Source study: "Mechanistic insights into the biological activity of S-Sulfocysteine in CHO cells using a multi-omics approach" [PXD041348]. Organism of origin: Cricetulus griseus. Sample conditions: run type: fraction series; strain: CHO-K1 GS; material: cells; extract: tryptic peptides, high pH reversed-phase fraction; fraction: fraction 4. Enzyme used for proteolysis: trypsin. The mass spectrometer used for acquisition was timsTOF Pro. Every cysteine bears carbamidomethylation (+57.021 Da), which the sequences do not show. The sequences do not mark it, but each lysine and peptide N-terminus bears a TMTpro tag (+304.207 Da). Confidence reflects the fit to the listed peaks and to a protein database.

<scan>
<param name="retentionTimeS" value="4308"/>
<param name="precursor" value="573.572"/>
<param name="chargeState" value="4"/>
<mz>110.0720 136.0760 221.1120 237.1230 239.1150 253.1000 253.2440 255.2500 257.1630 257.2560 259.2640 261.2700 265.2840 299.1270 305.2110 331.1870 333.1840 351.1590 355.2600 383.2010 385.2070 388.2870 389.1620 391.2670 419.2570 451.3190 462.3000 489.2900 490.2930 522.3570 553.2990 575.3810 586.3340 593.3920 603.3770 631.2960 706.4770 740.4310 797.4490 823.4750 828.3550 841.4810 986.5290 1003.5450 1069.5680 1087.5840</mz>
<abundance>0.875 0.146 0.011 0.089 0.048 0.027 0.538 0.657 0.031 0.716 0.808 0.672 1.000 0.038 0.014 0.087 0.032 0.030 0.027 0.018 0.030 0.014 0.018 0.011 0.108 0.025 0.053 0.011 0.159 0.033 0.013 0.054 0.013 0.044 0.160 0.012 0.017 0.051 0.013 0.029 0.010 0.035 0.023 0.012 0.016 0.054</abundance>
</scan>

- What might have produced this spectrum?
  * NAIHTYTQAGSHLAAK (confidence 0.99)

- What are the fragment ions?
  110.0720 -> imm H, 603.3770 -> b3, 490.2930 -> b2, 136.0760 -> imm Y, 419.2570 -> b1, 575.3810 -> a3, 1087.5840 -> b7-H2O, 462.3000 -> a2, 740.4310 -> b4, 593.3920 -> y3, 841.4810 -> b5, 522.3570 -> y2, 823.4750 -> b5-H2O, 451.3190 -> y1, 986.5290 -> b6-H2O, 706.4770 -> y4, 305.2110 -> cleaved tag, 553.2990 -> b7(2+)

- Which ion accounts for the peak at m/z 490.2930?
  The annotation at m/z 490.2930 is b2, which stands for the first 2 residues (NA), charge 1+.

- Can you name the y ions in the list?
  y1, y2, y3 and y4.